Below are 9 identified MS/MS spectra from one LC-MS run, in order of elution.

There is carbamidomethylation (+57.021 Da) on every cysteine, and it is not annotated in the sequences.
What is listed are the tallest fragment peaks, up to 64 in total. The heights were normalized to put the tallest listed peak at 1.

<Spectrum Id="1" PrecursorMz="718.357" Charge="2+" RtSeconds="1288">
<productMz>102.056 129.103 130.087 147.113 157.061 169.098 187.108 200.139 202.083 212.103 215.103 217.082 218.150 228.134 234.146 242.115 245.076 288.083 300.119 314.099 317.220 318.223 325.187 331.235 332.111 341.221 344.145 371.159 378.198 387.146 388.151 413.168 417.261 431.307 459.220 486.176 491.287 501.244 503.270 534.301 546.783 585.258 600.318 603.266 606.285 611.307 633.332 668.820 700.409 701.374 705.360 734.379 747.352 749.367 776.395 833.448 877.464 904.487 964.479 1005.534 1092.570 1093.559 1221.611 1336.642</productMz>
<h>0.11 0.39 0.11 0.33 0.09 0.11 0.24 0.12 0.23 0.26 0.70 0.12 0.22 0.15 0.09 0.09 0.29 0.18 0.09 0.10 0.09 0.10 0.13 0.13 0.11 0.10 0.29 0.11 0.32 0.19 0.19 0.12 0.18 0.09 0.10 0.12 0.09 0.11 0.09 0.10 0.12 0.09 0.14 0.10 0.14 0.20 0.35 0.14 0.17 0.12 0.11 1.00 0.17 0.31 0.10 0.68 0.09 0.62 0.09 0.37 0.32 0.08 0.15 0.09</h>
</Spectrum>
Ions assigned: y6 734.379, b2 215.103, y7 833.448, y8 904.487, y1-H2O 129.103, y9 1005.534, y5 633.332, y1 147.113, y10 1092.570, b3 344.145, int. DE 245.076, a2 187.108, y11++ 611.307, y3 417.261, y11 1221.611, y12++ 668.820, b4-H2O 413.168, y10++ 546.783, int. ES 217.082, immonium E 102.056, int. DES 332.111, y1-NH3 130.087, int. DES-H2O 314.099, b6 603.266, y9++ 503.270, y12 1336.642
Matches:
- VDESTAVTSENRK - very high

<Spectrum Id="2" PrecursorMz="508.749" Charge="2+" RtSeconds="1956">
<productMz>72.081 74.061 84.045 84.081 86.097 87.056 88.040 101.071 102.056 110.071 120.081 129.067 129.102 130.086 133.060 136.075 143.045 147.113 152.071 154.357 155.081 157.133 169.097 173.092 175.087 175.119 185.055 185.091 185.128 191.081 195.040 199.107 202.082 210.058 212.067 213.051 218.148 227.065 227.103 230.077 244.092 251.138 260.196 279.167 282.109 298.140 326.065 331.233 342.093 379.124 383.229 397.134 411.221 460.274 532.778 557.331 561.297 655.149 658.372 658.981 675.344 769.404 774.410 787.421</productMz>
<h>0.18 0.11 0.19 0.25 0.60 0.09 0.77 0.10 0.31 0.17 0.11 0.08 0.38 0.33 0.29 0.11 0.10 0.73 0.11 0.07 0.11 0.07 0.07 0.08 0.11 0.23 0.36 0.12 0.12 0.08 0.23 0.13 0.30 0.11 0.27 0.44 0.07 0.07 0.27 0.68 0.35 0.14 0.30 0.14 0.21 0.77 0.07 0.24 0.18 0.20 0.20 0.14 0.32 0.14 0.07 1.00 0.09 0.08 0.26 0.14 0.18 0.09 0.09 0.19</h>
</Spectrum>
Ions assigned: y5 557.331, a1 88.040, int. PEA 298.140, y1 147.113, b2 230.077, immonium L/I 86.097, b2-NH3 213.051, y1-H2O 129.102, int. NE 244.092, y1-NH3 130.086, int. PEAI 411.221, immonium E 102.056, a2 202.082, y2 260.196, int. PE 227.103, b2-H2O 212.067, y6 658.372, immonium K-NH3 84.081, y3 331.233, y7 787.421, immonium E-H2O 84.045, b3-NH3 342.093, y4 460.274, y5++ 279.167, int. TP 199.107, int. AI 185.128, immonium T 74.061, immonium N 87.056, y7-H2O 769.404, int. AI-CO 157.133
Matches:
- DNETPEAIK - very high

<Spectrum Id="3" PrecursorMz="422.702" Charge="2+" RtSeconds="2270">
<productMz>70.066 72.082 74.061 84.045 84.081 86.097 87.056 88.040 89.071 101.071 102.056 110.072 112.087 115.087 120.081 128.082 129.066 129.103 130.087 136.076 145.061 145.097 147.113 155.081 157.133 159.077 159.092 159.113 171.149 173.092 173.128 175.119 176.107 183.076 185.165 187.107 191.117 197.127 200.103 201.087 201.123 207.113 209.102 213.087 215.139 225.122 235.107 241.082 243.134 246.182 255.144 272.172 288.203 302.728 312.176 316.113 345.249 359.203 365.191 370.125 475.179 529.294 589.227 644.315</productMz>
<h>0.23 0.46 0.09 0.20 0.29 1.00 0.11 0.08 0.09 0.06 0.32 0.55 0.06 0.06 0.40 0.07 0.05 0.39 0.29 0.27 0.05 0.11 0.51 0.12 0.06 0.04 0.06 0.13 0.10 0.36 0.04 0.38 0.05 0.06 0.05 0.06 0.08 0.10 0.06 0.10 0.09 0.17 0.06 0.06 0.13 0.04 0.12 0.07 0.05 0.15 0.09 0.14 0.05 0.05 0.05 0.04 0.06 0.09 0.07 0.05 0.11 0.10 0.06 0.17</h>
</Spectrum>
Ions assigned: y1 175.119, a2 173.092, immonium E 102.056, immonium P 70.066, immonium E-H2O 84.045, y5 644.315, y2 272.172, y4 529.294, b2 201.087, y2-NH3 255.144, immonium D 88.040, b2-H2O 183.076, immonium W 159.092, immonium R-NH3 112.087, b3 316.113
Matches:
- AEDAWPR - high

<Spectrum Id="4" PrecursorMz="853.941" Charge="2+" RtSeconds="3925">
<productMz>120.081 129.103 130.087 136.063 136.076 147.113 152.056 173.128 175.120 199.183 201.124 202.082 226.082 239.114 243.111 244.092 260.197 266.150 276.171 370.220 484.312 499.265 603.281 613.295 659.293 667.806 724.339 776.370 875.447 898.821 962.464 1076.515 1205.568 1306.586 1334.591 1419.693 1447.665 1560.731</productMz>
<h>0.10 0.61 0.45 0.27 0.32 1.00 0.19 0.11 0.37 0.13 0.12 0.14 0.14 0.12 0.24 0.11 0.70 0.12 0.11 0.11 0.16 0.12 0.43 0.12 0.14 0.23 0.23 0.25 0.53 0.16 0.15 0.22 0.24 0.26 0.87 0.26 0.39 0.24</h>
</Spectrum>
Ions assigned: y1 147.113, b12 1334.591, y2 260.197, y1-H2O 129.103, b8 875.447, y1-NH3 130.087, b11++ 603.281, b13 1447.665, immonium Y 136.076, a13 1419.693, b7 776.370, b11 1205.568, b13++ 724.339, b12++ 667.806, b10 1076.515, y4-H2O 484.312, b9 962.464, b12-NH3++ 659.293, int. SN 202.082, int. NE-H2O 226.082, b4 499.265, b6 613.295, int. NE 244.092, b3 370.220
Matches:
- VRNEGGYVSNEELLK - very high

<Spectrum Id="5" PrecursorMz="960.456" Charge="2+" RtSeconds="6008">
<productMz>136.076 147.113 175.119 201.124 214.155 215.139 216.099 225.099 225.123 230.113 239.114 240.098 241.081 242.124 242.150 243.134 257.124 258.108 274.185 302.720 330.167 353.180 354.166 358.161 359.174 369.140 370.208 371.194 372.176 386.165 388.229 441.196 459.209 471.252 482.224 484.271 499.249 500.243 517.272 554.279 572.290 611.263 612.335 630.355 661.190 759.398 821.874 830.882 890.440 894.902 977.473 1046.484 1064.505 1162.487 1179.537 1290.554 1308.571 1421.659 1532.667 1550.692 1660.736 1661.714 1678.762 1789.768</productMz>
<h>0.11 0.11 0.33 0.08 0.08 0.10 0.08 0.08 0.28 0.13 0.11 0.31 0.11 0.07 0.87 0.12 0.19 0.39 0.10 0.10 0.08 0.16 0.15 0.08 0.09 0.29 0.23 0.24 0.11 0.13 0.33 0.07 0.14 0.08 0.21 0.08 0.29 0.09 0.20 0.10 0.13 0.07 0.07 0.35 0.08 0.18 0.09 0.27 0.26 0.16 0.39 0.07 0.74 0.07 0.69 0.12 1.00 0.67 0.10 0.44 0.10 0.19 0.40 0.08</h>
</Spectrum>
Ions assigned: y11 1308.571, b2 242.150, y9 1064.505, y10 1179.537, y12 1421.659, y13 1550.692, y14 1678.762, int. QE 258.108, y8 977.473, y5 630.355, y1 175.119, y3 388.229, int. QE-H2O 240.098, b4 499.249, b2-NH3 225.123, y14-H2O++ 830.882, y7 890.440, int. QEL 371.194, b3 370.208, b4-NH3 482.224, y4 517.272, int. QQ 257.124, y14-NH3 1661.714, y6 759.398, b3-NH3 353.180, y15-H2O++ 894.902, int. ELE-H2O 354.166, int. QQE 386.165, int. QE-CO 230.113, b11 1290.554, int. EL 243.134, int. ELE 372.176, y2 274.185, int. EL-CO 215.139, y14-H2O 1660.736, b13 1532.667, y4-NH3 500.243, a2 214.155, int. LED 358.161, a4 471.252, y9-H2O 1046.484, b5 612.335
Matches:
- IQQELEDSSMELENVR - very high

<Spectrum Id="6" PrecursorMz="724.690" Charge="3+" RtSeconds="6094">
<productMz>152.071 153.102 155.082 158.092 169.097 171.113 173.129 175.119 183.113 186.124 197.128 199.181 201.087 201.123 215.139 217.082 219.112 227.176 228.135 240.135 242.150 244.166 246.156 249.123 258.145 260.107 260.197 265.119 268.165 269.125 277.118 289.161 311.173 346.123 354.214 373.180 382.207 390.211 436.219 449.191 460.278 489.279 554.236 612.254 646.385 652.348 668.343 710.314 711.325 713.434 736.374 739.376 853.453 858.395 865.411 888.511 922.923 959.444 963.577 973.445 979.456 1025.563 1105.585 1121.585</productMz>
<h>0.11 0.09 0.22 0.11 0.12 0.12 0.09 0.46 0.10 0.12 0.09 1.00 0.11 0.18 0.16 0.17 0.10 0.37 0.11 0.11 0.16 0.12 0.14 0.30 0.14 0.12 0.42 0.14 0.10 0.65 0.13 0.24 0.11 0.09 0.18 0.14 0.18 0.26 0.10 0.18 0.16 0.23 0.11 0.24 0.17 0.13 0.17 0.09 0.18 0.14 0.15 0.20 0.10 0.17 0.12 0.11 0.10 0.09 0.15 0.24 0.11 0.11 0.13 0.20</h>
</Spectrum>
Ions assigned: a2 199.181, y2 260.197, b2 227.176, y17++ 973.445, y10-H2O 1121.585, y6 646.385, y4 460.278, y13++ 736.374, int. SVA 258.145, y15++ 865.411, y8 888.511, y9 1025.563, int. SVA-H2O 240.135, y16++ 922.923, int. TDE 346.123
Matches:
- LLTDEECATNHEISVAELK - very high

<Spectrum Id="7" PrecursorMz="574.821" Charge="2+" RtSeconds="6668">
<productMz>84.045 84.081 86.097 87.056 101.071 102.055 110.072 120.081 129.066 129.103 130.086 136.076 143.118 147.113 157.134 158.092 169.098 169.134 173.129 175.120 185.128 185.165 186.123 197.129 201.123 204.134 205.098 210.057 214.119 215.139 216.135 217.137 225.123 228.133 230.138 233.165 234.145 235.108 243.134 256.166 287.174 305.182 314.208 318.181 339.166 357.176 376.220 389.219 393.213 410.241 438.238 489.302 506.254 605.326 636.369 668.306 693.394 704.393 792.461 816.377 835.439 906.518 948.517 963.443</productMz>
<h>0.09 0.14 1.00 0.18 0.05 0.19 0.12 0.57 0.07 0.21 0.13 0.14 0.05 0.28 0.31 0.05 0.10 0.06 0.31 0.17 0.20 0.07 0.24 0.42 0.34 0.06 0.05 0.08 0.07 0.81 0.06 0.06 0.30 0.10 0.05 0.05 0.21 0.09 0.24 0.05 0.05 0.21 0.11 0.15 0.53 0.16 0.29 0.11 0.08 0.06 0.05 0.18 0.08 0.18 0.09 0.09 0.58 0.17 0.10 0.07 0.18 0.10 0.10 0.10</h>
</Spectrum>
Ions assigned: immonium L/I 86.097, a2 215.139, y7 693.394, immonium F 120.081, b3-H2O 339.166, int. LA-CO 157.134, b2-H2O 225.123, y4 376.220, y1 147.113, int. NV-CO 186.123, b2 243.134, y1-H2O 129.103, y3 305.182, y2 234.145, int. LA 185.128, a1 102.055, immonium N 87.056, y5 489.302, b3 357.176, int. GFL 318.181, immonium K-NH3 84.081, y1-NH3 130.086, int. GFLA 389.219, int. LN 228.133, y8 792.461, y6 636.369, immonium E-H2O 84.045, int. NV 214.119, y2-H2O 216.135, y3-H2O 287.174, int. GF 205.098, b4-H2O 438.238, int. LAA 256.166
Matches:
- ELNVGFLAASK - very high
Apparently also in the isolation window: SLLMVVETTR/2 at m/z 574.82, with y1 175.120, b2 201.123, b3 314.208, y4 506.254, y5 605.326, y6 704.393, y7 835.439, y8 948.517

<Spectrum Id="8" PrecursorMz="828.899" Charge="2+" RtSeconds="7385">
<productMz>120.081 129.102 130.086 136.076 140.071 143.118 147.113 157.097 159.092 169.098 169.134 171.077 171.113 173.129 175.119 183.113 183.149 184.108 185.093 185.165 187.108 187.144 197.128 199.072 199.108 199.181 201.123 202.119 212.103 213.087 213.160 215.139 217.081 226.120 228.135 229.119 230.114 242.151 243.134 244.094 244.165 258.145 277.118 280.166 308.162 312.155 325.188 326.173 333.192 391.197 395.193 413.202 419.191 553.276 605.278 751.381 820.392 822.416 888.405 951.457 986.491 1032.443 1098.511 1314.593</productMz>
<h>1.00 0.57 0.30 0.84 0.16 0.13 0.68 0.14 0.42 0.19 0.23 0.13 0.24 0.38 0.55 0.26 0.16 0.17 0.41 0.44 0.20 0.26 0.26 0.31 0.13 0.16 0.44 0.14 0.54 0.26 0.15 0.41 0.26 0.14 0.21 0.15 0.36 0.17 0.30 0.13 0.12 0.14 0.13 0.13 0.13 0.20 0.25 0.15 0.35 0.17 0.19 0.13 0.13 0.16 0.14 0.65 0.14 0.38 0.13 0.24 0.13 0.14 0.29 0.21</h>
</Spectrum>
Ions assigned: immonium F 120.081, immonium Y 136.076, y1 147.113, y6 751.381, y1-H2O 129.102, b2-H2O 212.103, int. LS 201.123, immonium W 159.092, int. TL 215.139, y7 822.416, int. LS-CO 173.129, b2 230.114, y2 333.192, int. SE-H2O 199.072, y1-NH3 130.086, y9 1098.511, int. TL-CO 187.144, int. TL-H2O 197.128, int. SE 217.081, b2-NH3 213.087, int. LS-H2O 183.113, b3-H2O 325.188, y8 951.457, int. PT-CO 171.113, y11 1314.593, int. AP 169.098, y4 553.276, b3-NH3 326.173, p-NH3++ 820.392, a2 202.119, y10-H2O++ 605.278, b4-NH3 413.202, int. EF 277.118, int. PTGY 419.191, int. PT 199.108, b8-H2O 888.405
Matches:
- QTLSEFEAPTGYWK - very high

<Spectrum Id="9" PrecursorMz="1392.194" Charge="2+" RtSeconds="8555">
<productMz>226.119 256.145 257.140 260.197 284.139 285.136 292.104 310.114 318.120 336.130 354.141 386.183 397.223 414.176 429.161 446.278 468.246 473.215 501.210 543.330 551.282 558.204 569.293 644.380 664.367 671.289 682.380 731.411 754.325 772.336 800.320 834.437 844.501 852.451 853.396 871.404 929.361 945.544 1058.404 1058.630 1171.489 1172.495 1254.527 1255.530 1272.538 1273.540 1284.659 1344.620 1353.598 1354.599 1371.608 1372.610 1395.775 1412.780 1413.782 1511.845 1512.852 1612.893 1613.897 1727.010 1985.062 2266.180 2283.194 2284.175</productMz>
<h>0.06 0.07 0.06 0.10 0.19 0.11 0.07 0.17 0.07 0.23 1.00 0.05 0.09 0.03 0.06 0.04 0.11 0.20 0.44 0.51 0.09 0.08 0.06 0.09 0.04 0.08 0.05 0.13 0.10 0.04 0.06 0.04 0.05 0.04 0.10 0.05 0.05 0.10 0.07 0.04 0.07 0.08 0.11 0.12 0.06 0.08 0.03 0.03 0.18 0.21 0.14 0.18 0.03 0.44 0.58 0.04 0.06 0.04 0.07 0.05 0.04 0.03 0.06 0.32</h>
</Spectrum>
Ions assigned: b3 354.141, y12 isotope 1413.782, y4 543.330, b4 501.210, y12 1412.780, b3-H2O 336.130, b12-H2O isotope 1354.599, a4 473.215, int. PW 284.139, b12 isotope 1372.610, b12-H2O 1353.598, b12 1371.608, y6 731.411, b11-H2O isotope 1255.530, b11-H2O 1254.527, int. HF 285.136, int. PQEI 468.246, y8 945.544, y2 260.197, int. PWL 397.223, y5 644.380, int. PSDEE 558.204, b10 isotope 1172.495, b11 isotope 1273.540, int. PSDEEL 671.289, b9 1058.404, y14 isotope 1613.897, b10 1171.489, int. PW-CO 256.145, y13 isotope 1512.852, b11 1272.538, y20 2283.194, int. PQEIT 569.293, b7 800.320, int. HF-CO 257.140, int. PQ 226.119, int. PSDE 429.161, int. THF 386.183, int. PQEITL 682.380, y7 844.501, b8 929.361, y13 1511.845, y3 446.278, y14 1612.893, y9 1058.630
Matches:
- DTHFPSDEELTVPQEITLSTPWLK - very high

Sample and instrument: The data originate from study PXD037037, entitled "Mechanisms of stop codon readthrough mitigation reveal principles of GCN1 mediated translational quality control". Species listed for the study: Caenorhabditis elegans and Homo sapiens. Digested with trypsin. Instrument: Q Exactive HF; fragmentation: HCD.